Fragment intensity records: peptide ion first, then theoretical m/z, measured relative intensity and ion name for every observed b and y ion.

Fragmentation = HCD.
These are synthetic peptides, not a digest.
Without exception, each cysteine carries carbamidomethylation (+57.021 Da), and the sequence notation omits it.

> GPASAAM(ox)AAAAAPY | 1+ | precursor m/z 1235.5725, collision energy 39
mz=886.409 abundance=20 ann=b11
mz=815.372 abundance=34 ann=b10
mz=744.334 abundance=91 ann=b9
mz=673.297 abundance=135 ann=b8
mz=602.260 abundance=116 ann=b7
mz=455.225 abundance=663 ann=b6
mz=384.188 abundance=665 ann=b5
mz=313.151 abundance=520 ann=b4
mz=279.134 abundance=438 ann=y2
mz=226.119 abundance=999 ann=b3
mz=155.081 abundance=502 ann=b2

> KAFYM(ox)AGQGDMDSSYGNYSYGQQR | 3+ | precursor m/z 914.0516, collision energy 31
mz=1524.635 abundance=43 ann=y13
mz=1505.604 abundance=36 ann=b14
mz=1418.572 abundance=19 ann=b13
mz=1409.608 abundance=75 ann=y12
mz=1331.539 abundance=60 ann=b12
mz=1322.576 abundance=155 ann=y11
mz=1235.544 abundance=275 ann=y10
mz=1216.513 abundance=34 ann=b11
mz=1085.472 abundance=116 ann=b10
mz=1072.481 abundance=866 ann=y9
mz=1015.459 abundance=266 ann=y8
mz=1001.901 abundance=25 ann=b18²⁺
mz=970.445 abundance=34 ann=b9
mz=913.424 abundance=59 ann=b8
mz=901.416 abundance=494 ann=y7
mz=785.365 abundance=41 ann=b7
mz=738.353 abundance=999 ann=y6
mz=728.344 abundance=67 ann=b6
mz=709.789 abundance=23 ann=b13²⁺
mz=666.273 abundance=29 ann=b12²⁺
mz=657.307 abundance=48 ann=b5
mz=651.321 abundance=502 ann=y5
mz=543.240 abundance=29 ann=b10²⁺
mz=510.271 abundance=131 ann=b4
mz=488.258 abundance=590 ann=y4
mz=451.212 abundance=14 ann=y7²⁺
mz=431.236 abundance=86 ann=y3
mz=347.208 abundance=98 ann=b3
mz=326.164 abundance=16 ann=y5²⁺
mz=303.178 abundance=146 ann=y2
mz=200.139 abundance=52 ann=b2
mz=175.119 abundance=186 ann=y1

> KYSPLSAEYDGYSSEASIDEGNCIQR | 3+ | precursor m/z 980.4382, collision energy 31
mz=1374.621 abundance=132 ann=b12
mz=1262.579 abundance=207 ann=y11
mz=1211.558 abundance=168 ann=b11
mz=1191.542 abundance=439 ann=y10
mz=1154.536 abundance=123 ann=b10
mz=1104.510 abundance=267 ann=y9
mz=991.426 abundance=999 ann=y8
mz=876.399 abundance=586 ann=y7
mz=747.357 abundance=612 ann=y6
mz=731.330 abundance=59 ann=b13²⁺
mz=690.335 abundance=101 ann=y5
mz=676.366 abundance=67 ann=b6
mz=589.334 abundance=132 ann=b5
mz=576.292 abundance=204 ann=y4
mz=416.262 abundance=119 ann=y3
mz=379.198 abundance=155 ann=b3
mz=303.178 abundance=206 ann=y2
mz=292.166 abundance=107 ann=b2
mz=175.119 abundance=352 ann=y1

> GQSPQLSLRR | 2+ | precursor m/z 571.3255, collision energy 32
mz=967.532 abundance=319 ann=b9
mz=956.564 abundance=121 ann=y8
mz=869.532 abundance=287 ann=y7
mz=772.479 abundance=42 ann=y6
mz=644.420 abundance=68 ann=y5
mz=611.315 abundance=65 ann=b6
mz=542.815 abundance=62 ann=y9²⁺
mz=531.336 abundance=80 ann=y4
mz=478.785 abundance=695 ann=y8²⁺
mz=435.269 abundance=999 ann=y7²⁺
mz=273.119 abundance=285 ann=b3
mz=186.087 abundance=623 ann=b2
mz=175.119 abundance=785 ann=y1

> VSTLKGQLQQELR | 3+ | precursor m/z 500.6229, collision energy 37
mz=1212.706 abundance=34 ann=y10
mz=1099.622 abundance=222 ann=y9
mz=1083.616 abundance=22 ann=b10
mz=971.527 abundance=999 ann=y8
mz=914.505 abundance=132 ann=y7
mz=827.499 abundance=11 ann=b8
mz=786.447 abundance=232 ann=y6
mz=714.414 abundance=48 ann=b7
mz=700.896 abundance=72 ann=y12²⁺
mz=673.363 abundance=280 ann=y5
mz=606.857 abundance=60 ann=y10²⁺
mz=586.356 abundance=12 ann=b6
mz=550.315 abundance=362 ann=y9²⁺
mz=545.304 abundance=410 ann=y4
mz=542.311 abundance=67 ann=b10²⁺
mz=417.246 abundance=148 ann=y3
mz=401.239 abundance=11 ann=b4
mz=288.203 abundance=359 ann=y2
mz=187.108 abundance=150 ann=b2
mz=175.119 abundance=225 ann=y1

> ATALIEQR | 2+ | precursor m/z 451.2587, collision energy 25
mz=830.473 abundance=32 ann=y7
mz=729.425 abundance=876 ann=y6
mz=727.398 abundance=1 ann=b7
mz=658.388 abundance=563 ann=y5
mz=599.340 abundance=5 ann=b6
mz=545.304 abundance=999 ann=y4
mz=470.297 abundance=25 ann=b5
mz=432.220 abundance=515 ann=y3
mz=415.740 abundance=58 ann=y7²⁺
mz=365.216 abundance=64 ann=y6²⁺
mz=357.213 abundance=180 ann=b4
mz=329.698 abundance=74 ann=y5²⁺
mz=303.178 abundance=179 ann=y2
mz=273.156 abundance=46 ann=y4²⁺
mz=244.129 abundance=189 ann=b3
mz=175.119 abundance=47 ann=y1
mz=173.092 abundance=366 ann=b2

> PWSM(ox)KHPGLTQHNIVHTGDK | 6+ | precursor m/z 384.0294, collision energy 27
mz=883.463 abundance=100 ann=y8
mz=710.371 abundance=119 ann=y13²⁺
mz=656.336 abundance=416 ann=y6
mz=646.302 abundance=118 ann=b5
mz=640.316 abundance=151 ann=b11²⁺
mz=625.318 abundance=265 ann=y11²⁺
mz=557.268 abundance=636 ann=y5
mz=548.609 abundance=241 ann=b14³⁺
mz=525.763 abundance=192 ann=b9²⁺
mz=510.914 abundance=570 ann=b13³⁺
mz=510.765 abundance=377 ann=y9²⁺
mz=506.267 abundance=305 ann=y14³⁺
mz=473.916 abundance=277 ann=y13³⁺
mz=472.900 abundance=184 ann=b12³⁺
mz=469.221 abundance=274 ann=b8²⁺
mz=442.235 abundance=252 ann=y8²⁺
mz=420.209 abundance=999 ann=y4
mz=392.184 abundance=349 ann=b6²⁺
mz=385.214 abundance=275 ann=y7²⁺
mz=384.527 abundance=293 ann=b10³⁺
mz=328.672 abundance=181 ann=y6²⁺
mz=319.161 abundance=712 ann=y3
mz=294.143 abundance=92 ann=b7³⁺
mz=284.139 abundance=644 ann=b2
mz=279.138 abundance=446 ann=y5²⁺
mz=262.140 abundance=257 ann=y2
mz=261.792 abundance=222 ann=b6³⁺
mz=257.145 abundance=121 ann=y7³⁺
mz=210.608 abundance=296 ann=y4²⁺
mz=147.113 abundance=627 ann=y1

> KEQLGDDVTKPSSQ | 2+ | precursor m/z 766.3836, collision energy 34
mz=1403.665 abundance=65 ann=y13
mz=1385.691 abundance=92 ann=b13
mz=1146.564 abundance=84 ann=y11
mz=1114.574 abundance=272 ann=b10
mz=1033.480 abundance=236 ann=y10
mz=986.479 abundance=134 ann=b9
mz=885.431 abundance=152 ann=b8
mz=861.431 abundance=91 ann=y8
mz=786.363 abundance=137 ann=b7
mz=746.404 abundance=108 ann=y7
mz=693.349 abundance=82 ann=b13²⁺
mz=671.336 abundance=144 ann=b6
mz=647.336 abundance=185 ann=y6
mz=606.317 abundance=57 ann=b11²⁺
mz=556.309 abundance=42 ann=b5
mz=546.288 abundance=249 ann=y5
mz=499.287 abundance=118 ann=b4
mz=418.193 abundance=999 ann=y4
mz=386.203 abundance=132 ann=b3
mz=321.140 abundance=121 ann=y3
mz=258.145 abundance=78 ann=b2
mz=234.108 abundance=265 ann=y2
mz=147.076 abundance=384 ann=y1

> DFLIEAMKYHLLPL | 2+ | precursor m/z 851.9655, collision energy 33
mz=1361.692 abundance=5 ann=b11
mz=1327.744 abundance=3 ann=y11
mz=1248.608 abundance=18 ann=b10
mz=1214.660 abundance=17 ann=y10
mz=1111.549 abundance=41 ann=b9
mz=1085.618 abundance=10 ann=y9
mz=1014.581 abundance=7 ann=y8
mz=948.486 abundance=5 ann=b8
mz=883.540 abundance=7 ann=y7
mz=820.391 abundance=16 ann=b7
mz=755.445 abundance=6 ann=y6
mz=737.892 abundance=6 ann=b12²⁺
mz=689.350 abundance=43 ann=b6
mz=681.350 abundance=35 ann=b11²⁺
mz=664.376 abundance=2 ann=y11²⁺
mz=624.808 abundance=121 ann=b10²⁺
mz=618.313 abundance=27 ann=b5
mz=592.382 abundance=13 ann=y5
mz=543.312 abundance=6 ann=y9²⁺
mz=489.271 abundance=46 ann=b4
mz=376.187 abundance=316 ann=b3
mz=342.239 abundance=59 ann=y3
mz=263.103 abundance=430 ann=b2
mz=229.155 abundance=999 ann=y2
mz=132.102 abundance=14 ann=y1

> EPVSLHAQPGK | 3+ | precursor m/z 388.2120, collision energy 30
mz=663.346 abundance=82 ann=b6
mz=637.342 abundance=317 ann=y6
mz=500.283 abundance=234 ann=y5
mz=468.767 abundance=215 ann=y9²⁺
mz=429.246 abundance=46 ann=y4
mz=419.233 abundance=869 ann=y8²⁺
mz=375.716 abundance=162 ann=y7²⁺
mz=319.174 abundance=999 ann=y6²⁺
mz=301.187 abundance=569 ann=y3
mz=204.134 abundance=119 ann=y2
mz=147.113 abundance=343 ann=y1

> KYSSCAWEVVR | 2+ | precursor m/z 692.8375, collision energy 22
mz=1256.573 abundance=892 ann=y10
mz=1210.556 abundance=151 ann=b10
mz=1111.488 abundance=60 ann=b9
mz=1093.510 abundance=999 ann=y9
mz=1012.419 abundance=120 ann=b8
mz=1006.477 abundance=242 ann=y8
mz=919.445 abundance=148 ann=y7
mz=883.377 abundance=61 ann=b7
mz=759.415 abundance=230 ann=y6
mz=697.297 abundance=139 ann=b6
mz=688.378 abundance=260 ann=y5
mz=628.790 abundance=394 ann=y10²⁺
mz=626.260 abundance=84 ann=b5
mz=556.247 abundance=27 ann=b9²⁺
mz=506.713 abundance=20 ann=b8²⁺
mz=502.298 abundance=191 ann=y4
mz=466.230 abundance=87 ann=b4
mz=380.211 abundance=30 ann=y6²⁺
mz=379.198 abundance=165 ann=b3
mz=373.256 abundance=254 ann=y3
mz=292.166 abundance=585 ann=b2
mz=274.187 abundance=125 ann=y2
mz=175.119 abundance=360 ann=y1

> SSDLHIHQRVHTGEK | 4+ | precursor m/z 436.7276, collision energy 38
mz=1204.655 abundance=60 ann=y10
mz=1091.570 abundance=258 ann=y9
mz=1074.544 abundance=56 ann=b9
mz=954.512 abundance=203 ann=y8
mz=826.453 abundance=169 ann=y7
mz=799.395 abundance=40 ann=b14²⁺
mz=785.416 abundance=35 ann=y13²⁺
mz=727.902 abundance=42 ann=y12²⁺
mz=671.360 abundance=321 ann=y11²⁺
mz=670.352 abundance=90 ann=y6
mz=655.839 abundance=24 ann=b11²⁺
mz=602.831 abundance=581 ann=y10²⁺
mz=571.283 abundance=163 ann=y5
mz=552.957 abundance=69 ann=y14³⁺
mz=546.289 abundance=999 ann=y9²⁺
mz=540.241 abundance=46 ann=b5
mz=537.776 abundance=327 ann=b9²⁺
mz=523.946 abundance=40 ann=y13³⁺
mz=485.604 abundance=94 ann=y12³⁺
mz=477.759 abundance=190 ann=y8²⁺
mz=447.909 abundance=340 ann=y11³⁺
mz=434.225 abundance=507 ann=y4
mz=413.730 abundance=28 ann=y7²⁺
mz=364.528 abundance=33 ann=y9³⁺
mz=333.177 abundance=350 ann=y3
mz=290.098 abundance=65 ann=b3
mz=276.156 abundance=135 ann=y7³⁺
mz=276.155 abundance=135 ann=y2
mz=175.071 abundance=408 ann=b2
mz=167.092 abundance=30 ann=y3²⁺
mz=147.113 abundance=706 ann=y1